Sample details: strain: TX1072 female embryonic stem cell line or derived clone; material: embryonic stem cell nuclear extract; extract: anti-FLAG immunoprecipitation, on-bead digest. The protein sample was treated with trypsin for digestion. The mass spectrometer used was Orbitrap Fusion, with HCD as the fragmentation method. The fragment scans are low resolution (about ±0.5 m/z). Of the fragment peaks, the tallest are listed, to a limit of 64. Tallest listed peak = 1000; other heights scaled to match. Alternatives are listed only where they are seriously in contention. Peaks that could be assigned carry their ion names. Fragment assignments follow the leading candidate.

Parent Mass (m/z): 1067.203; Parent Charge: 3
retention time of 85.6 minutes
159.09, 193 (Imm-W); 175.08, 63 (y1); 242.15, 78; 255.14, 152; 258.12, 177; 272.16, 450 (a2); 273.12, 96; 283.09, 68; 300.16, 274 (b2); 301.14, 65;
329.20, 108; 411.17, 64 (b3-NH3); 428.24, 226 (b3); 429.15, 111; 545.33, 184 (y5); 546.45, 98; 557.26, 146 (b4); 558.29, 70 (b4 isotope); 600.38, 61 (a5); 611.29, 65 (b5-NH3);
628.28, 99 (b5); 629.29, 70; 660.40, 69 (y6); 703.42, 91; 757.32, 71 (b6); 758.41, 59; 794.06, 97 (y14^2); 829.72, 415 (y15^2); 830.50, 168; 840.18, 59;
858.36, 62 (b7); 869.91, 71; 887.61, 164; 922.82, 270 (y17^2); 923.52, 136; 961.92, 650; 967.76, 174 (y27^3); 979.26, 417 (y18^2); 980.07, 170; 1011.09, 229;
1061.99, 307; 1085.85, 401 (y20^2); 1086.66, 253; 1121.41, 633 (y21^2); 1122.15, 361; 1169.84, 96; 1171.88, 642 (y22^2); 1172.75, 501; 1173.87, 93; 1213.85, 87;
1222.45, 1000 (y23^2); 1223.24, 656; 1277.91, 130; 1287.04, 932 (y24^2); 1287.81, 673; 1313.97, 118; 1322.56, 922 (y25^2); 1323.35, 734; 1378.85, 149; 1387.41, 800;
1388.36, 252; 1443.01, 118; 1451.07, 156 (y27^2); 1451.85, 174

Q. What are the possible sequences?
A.
- WLQEAETTANVLADASQRENALQDSVLAR, 0.99

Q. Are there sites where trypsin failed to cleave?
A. Missed cleavage count: 1; located after R18.

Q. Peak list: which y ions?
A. y1, y5, y6, y14, y15, y17, y18, y20, y21, y22, y23, y24, y25 and y27.

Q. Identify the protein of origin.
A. Utrophin (Utrn, E9Q6R7), residues 2456 to 2484.

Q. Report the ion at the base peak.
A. The peak at m/z 1222.45 comes from y23^2, that is, the last 23 residues (TTANVLADASQRENALQDSVLAR), charge 2+.